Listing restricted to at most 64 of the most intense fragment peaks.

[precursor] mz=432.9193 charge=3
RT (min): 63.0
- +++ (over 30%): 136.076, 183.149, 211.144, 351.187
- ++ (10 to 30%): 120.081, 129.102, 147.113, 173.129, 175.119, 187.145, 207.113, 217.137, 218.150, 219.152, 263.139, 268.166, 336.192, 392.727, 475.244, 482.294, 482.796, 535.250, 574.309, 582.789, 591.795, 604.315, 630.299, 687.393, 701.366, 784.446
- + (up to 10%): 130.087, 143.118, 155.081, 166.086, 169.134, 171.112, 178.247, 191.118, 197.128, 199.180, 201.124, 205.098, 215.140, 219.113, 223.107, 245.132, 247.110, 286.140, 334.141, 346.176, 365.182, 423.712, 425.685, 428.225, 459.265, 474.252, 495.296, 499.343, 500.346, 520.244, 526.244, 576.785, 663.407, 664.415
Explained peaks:
mz,ion
175.119,y1
475.244,y3
574.309,y4
687.393,y5
784.446,y6
392.727,y6^2
495.296,b5-H2O
136.076,immonium Y
Leading candidate: QGLTLPLVYHR
Confidence: 99%
Could also be: none
Modified residues: none
Molecular formula: C60H97N17O15
Precursor error: +0.8 ppm
Bonds covered: 5 of 10
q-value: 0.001
Neutral mass: 1295.736 Da

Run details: Species: Moorella thermoacetica ATCC 39073. Sample details: strain: ATCC 39073. Digestion protease: trypsin. The instrument in this experiment was Orbitrap Fusion Lumos; ions were fragmented by HCD.